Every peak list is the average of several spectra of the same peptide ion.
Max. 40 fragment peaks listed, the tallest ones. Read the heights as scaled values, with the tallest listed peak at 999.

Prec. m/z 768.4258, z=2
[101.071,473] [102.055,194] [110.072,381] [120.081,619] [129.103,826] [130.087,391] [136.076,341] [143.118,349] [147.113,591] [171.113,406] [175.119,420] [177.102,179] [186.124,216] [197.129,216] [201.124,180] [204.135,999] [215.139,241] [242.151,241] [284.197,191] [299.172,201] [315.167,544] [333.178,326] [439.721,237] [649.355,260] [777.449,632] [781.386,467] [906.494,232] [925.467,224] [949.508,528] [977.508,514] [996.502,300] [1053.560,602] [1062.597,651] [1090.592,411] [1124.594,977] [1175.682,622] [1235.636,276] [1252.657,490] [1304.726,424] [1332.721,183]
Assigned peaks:
  147.113 y1 +K
  204.135 y2 +G
  333.178 y3 +E
  906.494 y8
  1053.560 y9 +F
  1124.594 y10 +A
  1252.657 y11 +Q
  171.113 b2 +LG
  284.197 b3 +I
  781.386 b7
  977.508 b9 +PV
  1090.592 b10 +L
  1332.721 b12 +IE
  129.103 y1-H2O
  130.087 y1-NH3
  186.124 y2-H2O
  315.167 y3-H2O
  1235.636 y11-NH3
  143.118 a2
  949.508 a9
  1062.597 a10
  1304.726 a12
  197.129 int PV
  242.151 int IQ
  299.172 int GIQ
  101.071 imm(Q)
  102.055 imm(E)
  120.081 imm(F)
First choice: LGIQAFEPVLIEGK plus a sodium ion in place of a proton (+21.982 Da), site not determined, 99%
Source protein: DNA-directed RNA polymerase subunit beta' (rpoC, P0A8T7)
Protein positions: 432-445

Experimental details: Taxonomy: Escherichia coli. Fragmentation by HCD.